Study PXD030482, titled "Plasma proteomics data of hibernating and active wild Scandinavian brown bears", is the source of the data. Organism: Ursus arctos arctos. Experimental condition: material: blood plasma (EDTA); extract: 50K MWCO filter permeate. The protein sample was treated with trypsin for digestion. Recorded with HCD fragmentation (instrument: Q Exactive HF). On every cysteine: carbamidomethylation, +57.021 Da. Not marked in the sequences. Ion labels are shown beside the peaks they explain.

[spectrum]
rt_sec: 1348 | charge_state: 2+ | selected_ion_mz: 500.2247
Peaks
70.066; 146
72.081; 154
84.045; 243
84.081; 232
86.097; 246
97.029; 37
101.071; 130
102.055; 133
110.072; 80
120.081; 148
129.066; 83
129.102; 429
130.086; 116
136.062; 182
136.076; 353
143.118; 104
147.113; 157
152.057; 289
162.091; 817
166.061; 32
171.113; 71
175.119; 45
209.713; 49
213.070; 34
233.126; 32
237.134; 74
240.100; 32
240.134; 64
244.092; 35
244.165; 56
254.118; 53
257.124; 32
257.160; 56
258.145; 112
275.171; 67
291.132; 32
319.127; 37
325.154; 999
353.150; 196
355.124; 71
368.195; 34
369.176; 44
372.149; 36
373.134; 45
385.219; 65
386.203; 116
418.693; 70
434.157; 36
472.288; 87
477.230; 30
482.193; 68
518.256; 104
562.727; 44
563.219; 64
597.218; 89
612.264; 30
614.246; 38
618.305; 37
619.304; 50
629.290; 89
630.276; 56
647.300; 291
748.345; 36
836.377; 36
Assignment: no confident match